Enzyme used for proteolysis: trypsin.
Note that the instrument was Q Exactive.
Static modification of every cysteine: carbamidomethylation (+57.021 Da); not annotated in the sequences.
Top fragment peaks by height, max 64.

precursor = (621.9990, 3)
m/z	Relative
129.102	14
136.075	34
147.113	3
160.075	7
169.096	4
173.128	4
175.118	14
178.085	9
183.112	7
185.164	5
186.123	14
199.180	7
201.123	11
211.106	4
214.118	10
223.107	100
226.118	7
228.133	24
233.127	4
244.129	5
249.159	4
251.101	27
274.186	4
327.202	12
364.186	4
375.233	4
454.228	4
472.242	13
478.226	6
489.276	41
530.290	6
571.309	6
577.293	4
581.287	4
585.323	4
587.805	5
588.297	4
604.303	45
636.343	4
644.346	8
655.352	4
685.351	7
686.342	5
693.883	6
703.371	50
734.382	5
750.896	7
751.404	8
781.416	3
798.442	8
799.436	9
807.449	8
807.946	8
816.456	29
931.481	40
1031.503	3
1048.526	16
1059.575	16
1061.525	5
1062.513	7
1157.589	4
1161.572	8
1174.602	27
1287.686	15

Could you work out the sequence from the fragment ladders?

The precursor ion (m/z 621.9990, charge 3+) has a neutral mass of 1862.975 Da.

For the y series, read from the C-terminus and start from water plus a proton (19.018):
y1 175.118: +156.100 = R
y3 375.233: +200.115 = perhaps L/I + S, or T + V (order unknown)
y4 489.276: +114.043 = N
y5 604.303: +115.027 = D
y6 703.371: +99.068 = V
y7 816.456: +113.085 = L/I
y8 931.481: +115.025 = D
y9 1059.575: +128.094 = K
y10 1174.602: +115.027 = D
y11 1287.686: +113.084 = L/I
What is left from the last y ion to MH+: 576.30 = a gap, not read here

Reading the b ions from the N-terminus, with a proton (1.007) as the start:
b2 251.101: +250.094 = perhaps S + Y (order unknown)
b3 364.186: +113.085 = L/I
b4 478.226: +114.040 = N
b5 577.293: +99.067 = V
b(n) 1048.526: +471.233 = a gap, not read here

Sequence with mass gaps: [250.094]LNVLDKDLVDN[200.115]R. Any L could be I.

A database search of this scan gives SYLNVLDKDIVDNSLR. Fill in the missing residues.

Gap 250.094 -> SY (250.095)
Gap 200.115 -> SL (200.116)
The peptide's calculated mass is 1862.974 Da.

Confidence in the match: 0.99
Fragment matches: 175.118: y1 | 375.233: y3 | 489.276: y4 | 604.303: y5 | 703.371: y6 | 816.456: y7 | 931.481: y8 | 1059.575: y9 | 530.290: y9²⁺ | 1174.602: y10 | 587.805: y10²⁺ | 1287.686: y11 | 644.346: y11²⁺ | 693.883: y12²⁺ | 750.896: y13²⁺ | 807.449: y14²⁺ | 251.101: b2 | 364.186: b3 | 478.226: b4 | 577.293: b5 | 1048.526: b9 | 686.342: y6-NH3 | 798.442: y7-H2O | 1031.503: b9-NH3 | 223.107: a2 | 173.128: internal SL-CO | 183.112: internal SL-H2O | 186.123: internal NV-CO | 201.123: internal SL | 214.118: internal NV | 228.133: internal LN | 244.129: internal DK | 327.202: internal LNV | 136.075: Imm-Y | 751.404: y13²⁺ 13C | 807.946: y14²⁺ 13C